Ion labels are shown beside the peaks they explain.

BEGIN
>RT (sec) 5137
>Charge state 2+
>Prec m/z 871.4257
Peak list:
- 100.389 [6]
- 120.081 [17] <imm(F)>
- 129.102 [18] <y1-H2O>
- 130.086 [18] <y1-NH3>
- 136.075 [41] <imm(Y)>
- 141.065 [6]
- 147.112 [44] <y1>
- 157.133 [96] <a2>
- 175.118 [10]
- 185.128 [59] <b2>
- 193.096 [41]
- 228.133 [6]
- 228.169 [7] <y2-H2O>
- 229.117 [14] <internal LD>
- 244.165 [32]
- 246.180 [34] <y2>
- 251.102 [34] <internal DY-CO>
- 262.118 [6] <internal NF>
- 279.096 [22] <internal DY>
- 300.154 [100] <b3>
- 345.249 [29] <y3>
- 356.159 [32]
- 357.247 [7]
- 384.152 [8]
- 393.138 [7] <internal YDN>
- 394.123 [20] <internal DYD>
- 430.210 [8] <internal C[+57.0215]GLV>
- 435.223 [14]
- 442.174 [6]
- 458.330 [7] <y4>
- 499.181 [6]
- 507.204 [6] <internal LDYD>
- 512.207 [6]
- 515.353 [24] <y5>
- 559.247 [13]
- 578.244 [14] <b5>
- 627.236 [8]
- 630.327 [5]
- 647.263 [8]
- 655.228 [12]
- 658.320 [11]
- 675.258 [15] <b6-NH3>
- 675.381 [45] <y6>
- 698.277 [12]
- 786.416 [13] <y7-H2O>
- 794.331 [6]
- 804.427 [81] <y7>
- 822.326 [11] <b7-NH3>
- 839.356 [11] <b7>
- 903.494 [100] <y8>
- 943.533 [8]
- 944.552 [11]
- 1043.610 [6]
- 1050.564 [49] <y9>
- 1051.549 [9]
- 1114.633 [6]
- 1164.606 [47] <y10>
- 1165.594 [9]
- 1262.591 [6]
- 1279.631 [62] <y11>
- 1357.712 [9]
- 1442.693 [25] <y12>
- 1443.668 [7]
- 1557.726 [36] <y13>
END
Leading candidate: ALDYDNFVEC[+57.0215]GLVVK
Probability: 0.99
Formula: C78H120N18O25S
Monoisotopic mass: 1740.8393 Da
Mass error: -1.4 ppm
Share of listed intensity explained: 77%
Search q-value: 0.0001
Protein: EF-hand domain-containing protein (AXG93_3661s1420, A0A176VKN6)
Position in protein: 311-325
Observed mass: 1740.837 Da

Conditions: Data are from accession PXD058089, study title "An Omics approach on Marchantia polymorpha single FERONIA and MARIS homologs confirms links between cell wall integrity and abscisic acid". Species sampled: Marchantia polymorpha. The digestion used trypsin. Recorded with HCD fragmentation (instrument: Q Exactive Plus).